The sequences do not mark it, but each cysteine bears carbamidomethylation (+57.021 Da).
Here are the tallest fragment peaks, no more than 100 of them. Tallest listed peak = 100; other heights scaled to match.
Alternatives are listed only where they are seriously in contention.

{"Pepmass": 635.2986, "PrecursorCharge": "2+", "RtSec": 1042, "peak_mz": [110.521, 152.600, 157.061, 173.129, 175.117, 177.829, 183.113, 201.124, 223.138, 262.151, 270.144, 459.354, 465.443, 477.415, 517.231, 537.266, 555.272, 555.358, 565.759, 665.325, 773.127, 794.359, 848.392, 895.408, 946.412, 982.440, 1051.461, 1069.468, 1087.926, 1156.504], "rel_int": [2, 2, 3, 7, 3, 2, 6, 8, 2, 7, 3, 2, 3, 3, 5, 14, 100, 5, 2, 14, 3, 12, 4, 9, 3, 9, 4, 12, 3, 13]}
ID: LSSSTEQSTSSR (confidence 99%)
Molecular formula: C48H84N16O24; Theoretical neutral mass: 1268.5844 Da; Error: -1.4 ppm; Explained intensity: 46%; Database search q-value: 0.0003; Neutral mass: 1268.583 Da; Order not shown by the fragments: S8-S10
Labelled peaks: 173.129 a2, 175.117 y1, 183.113 b2-H2O, 201.124 b2, 262.151 y2, 270.144 b3-H2O, 537.266 y5, 665.325 y6, 794.359 y7, 895.408 y8, 982.440 y9, 1051.461 y10-H2O, 1069.468 y10, 1156.504 y11

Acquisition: Species of origin: Homo sapiens. Sample conditions: strain: HEK293; material: cultured cells; genotype: expressing wild-type SELENON (FLAG-tagged); treatment: sodium selenite; dose: 1 µM; extract: whole-cell lysate, gel-separated. The digestion used trypsin. Run on Q Exactive, fragmented with HCD.